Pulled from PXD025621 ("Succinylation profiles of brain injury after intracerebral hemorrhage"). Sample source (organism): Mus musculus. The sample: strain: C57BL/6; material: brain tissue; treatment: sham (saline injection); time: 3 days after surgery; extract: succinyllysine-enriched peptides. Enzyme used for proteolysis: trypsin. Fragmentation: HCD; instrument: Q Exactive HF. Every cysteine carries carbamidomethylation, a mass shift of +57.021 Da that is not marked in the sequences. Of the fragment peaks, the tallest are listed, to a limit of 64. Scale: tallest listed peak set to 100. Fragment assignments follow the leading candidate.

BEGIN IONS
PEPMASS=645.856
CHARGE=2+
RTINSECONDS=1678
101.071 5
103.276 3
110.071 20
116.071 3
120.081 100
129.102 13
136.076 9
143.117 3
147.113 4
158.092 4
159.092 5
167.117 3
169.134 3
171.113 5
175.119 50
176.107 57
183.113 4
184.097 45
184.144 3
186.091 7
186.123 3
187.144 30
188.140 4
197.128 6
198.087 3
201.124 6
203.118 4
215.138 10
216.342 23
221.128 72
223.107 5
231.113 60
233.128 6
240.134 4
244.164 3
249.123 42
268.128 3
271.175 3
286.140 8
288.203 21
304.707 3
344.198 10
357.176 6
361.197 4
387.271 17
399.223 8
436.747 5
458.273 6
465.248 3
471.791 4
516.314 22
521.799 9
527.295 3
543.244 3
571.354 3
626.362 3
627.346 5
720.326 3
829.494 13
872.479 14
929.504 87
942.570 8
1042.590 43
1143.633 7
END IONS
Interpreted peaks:
m/z 101.071: immonium Q
m/z 120.081: immonium F
m/z 143.117: int LG-CO
m/z 158.092: y1-NH3
m/z 171.113: int LG
m/z 175.119: y1
m/z 187.144: int TL-CO
m/z 197.128: int TL-H2O
m/z 215.138: int TL
m/z 221.128: a2
m/z 231.113: b2-H2O
m/z 249.123: b2
m/z 271.175: y2-NH3
m/z 286.140: int GK[+100.0160]
m/z 288.203: y2
m/z 344.198: b3-H2O
m/z 357.176: int K[+100.0160]Q
m/z 387.271: y3
m/z 399.223: int LGK[+100.0160]
m/z 436.747: y6++
m/z 516.314: y4
m/z 521.799: y8++
m/z 543.244: int GK[+100.0160]QE
m/z 626.362: y5-H2O
m/z 627.346: y5-NH3
m/z 872.479: y6
m/z 929.504: y7
m/z 1042.590: y8
m/z 1143.633: y9
Rank 1: FTLGK[+100.0160]QEVIR
Probability correct: 0.99
Elemental formula: C58H95N15O18; Calculated mass: 1289.6980 Da; Intensity explained: 69%; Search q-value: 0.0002; Protein: Peptidyl-prolyl cis-trans isomerase FKBP1A (Fkbp1a, P26883); Residues: 49-58; Neutral mass: 1289.697 Da; Order not shown by the fragments: K5-Q6